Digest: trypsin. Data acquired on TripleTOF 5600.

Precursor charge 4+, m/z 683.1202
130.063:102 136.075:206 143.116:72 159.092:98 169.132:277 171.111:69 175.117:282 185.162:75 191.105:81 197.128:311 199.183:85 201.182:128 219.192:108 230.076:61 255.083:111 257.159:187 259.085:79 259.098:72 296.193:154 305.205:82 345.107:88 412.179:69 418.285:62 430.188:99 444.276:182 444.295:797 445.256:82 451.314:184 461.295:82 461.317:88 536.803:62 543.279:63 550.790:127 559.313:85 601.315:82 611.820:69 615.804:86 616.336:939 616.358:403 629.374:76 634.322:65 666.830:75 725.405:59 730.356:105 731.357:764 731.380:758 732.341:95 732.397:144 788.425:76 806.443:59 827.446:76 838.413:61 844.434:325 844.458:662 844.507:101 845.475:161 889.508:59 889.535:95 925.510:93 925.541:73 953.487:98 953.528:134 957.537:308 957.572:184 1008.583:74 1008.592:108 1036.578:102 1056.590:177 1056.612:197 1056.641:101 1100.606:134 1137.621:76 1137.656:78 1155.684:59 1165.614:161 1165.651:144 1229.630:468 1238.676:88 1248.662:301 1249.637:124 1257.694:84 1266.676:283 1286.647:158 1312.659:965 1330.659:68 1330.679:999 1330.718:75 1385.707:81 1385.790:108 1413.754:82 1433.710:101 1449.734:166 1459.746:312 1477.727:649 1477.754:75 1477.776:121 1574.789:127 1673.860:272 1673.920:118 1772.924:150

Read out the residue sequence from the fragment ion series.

The precursor's neutral mass is 2728.452 Da, given m/z 683.1202 and charge 4+.

y series, read from the C-terminus, starting from water plus a proton (19.018):
y1 175.117: +156.099 = R
y(n) 444.295: +269.178 = a gap (could be L/I + R, in either order)
y(n) 559.313: +115.018 = D
y(n) 616.336: +57.023 = G
y(n) 731.357: +115.021 = D
y(n) 844.458: +113.101 = L/I
y(n) 957.537: +113.079 = L/I
y(n) 1056.612: +99.075 = V
y(n) 1155.684: +99.072 = V
Step from the final y ion to the whole peptide (MH+): 1573.77 = an unassigned stretch

In the b series, reading runs from the N-terminus and begins at a proton (1.007):
b1 461.317: +460.310 = R with the terminal +304.21
b(n) 806.443: +345.126 = an unassigned stretch
b(n) 953.528: +147.085 = F
b(n) 1100.606: +147.078 = F
b(n) 1229.630: +129.024 = E
b(n) 1330.679: +101.049 = T
b(n) 1477.754: +147.075 = F
b(n) 1574.789: +97.035 = P
b(n) 1673.860: +99.071 = V
b(n) 1772.924: +99.064 = V

That gives [iTRAQ8plex]-R(345.126 Da)FFETFPVVLLDGD(269.178 Da)R; these steps do not settle the rest. Read L as L or I.

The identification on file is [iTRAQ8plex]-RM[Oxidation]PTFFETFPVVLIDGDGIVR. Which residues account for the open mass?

M[Oxidation]PT accounts for the 345.126 gap (calc. 345.136).
GIV accounts for the 269.178 gap (calc. 269.174).
Its calculated mass is 2728.457 Da, and the precursor gives 2728.452.

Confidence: very strong
Annotation:
169.132	PV-CO internal
171.111	GI internal
175.117	y1
197.128	PV internal
230.076	GDG internal
257.159	y2-NH3
345.107	DGDG internal
444.295	y4
461.317	b1
550.790	b6++
559.313	y5
616.336	y6
731.357	y7
788.425	b4-H2O
806.443	b4
844.458	y8
953.528	b5
957.537	y9
1056.612	y10
1100.606	b6
1137.656	y11-H2O
1155.684	y11
1229.630	b7
1266.676	b8-CH4SO
1312.659	b8-H2O
1330.679	b8
1413.754	b9-CH4SO
1459.746	b9-H2O
1477.754	b9
1574.789	b10
1673.860	b11
1772.924	b12